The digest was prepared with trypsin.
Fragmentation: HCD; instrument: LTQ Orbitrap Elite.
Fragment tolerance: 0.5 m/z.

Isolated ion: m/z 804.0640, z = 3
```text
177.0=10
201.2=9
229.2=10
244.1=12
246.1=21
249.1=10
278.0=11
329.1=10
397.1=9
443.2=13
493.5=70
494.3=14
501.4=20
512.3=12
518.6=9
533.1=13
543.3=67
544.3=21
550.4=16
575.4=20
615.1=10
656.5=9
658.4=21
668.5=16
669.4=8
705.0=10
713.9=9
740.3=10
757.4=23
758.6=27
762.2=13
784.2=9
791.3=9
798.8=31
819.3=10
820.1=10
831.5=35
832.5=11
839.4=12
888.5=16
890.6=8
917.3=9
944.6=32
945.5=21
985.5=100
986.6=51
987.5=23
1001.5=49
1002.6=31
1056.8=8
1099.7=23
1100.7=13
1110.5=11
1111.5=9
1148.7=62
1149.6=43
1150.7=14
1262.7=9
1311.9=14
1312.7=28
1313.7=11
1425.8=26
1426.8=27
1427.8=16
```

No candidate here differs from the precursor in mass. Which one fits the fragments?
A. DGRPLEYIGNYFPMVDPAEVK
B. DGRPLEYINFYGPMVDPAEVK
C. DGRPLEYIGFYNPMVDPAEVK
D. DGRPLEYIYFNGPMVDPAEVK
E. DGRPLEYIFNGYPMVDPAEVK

Answer: C, DGRPLEYIGFYNPMVDPAEVK. Matched b and y fragment ions: 16 for A, 13 for B, 22 for C, 13 for D and 15 for E.

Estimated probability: 0.99
Peak assignments:
| m/z | ion |
|---|---|
| 229.2 | y2-NH3 |
| 246.1 | y2 |
| 329.1 | b3 |
| 493.5 | y9^2+ |
| 501.4 | b9^2+ |
| 543.3 | y5 |
| 544.3 | y5 iso1 |
| 550.4 | y10^2+ |
| 656.5 | b11^2+ |
| 658.4 | y6 |
| 668.5 | b6 |
| 669.4 | b6 iso1 |
| 757.4 | y7 |
| 762.2 | b13^2+ |
| 831.5 | b7 |
| 832.5 | b7 iso1 |
| 888.5 | y8 |
| 944.6 | b8 |
| 945.5 | b8 iso1 |
| 985.5 | y9 |
| 986.6 | y9 iso1 |
| 1001.5 | b9 |
| 1002.6 | b9 iso1 |
| 1099.7 | y10 |
| 1100.7 | y10 iso1 |
| 1148.7 | b10 |
| 1149.6 | b10 iso1 |
| 1262.7 | y11 |
| 1425.8 | b12 |
| 1426.8 | b12 iso1 |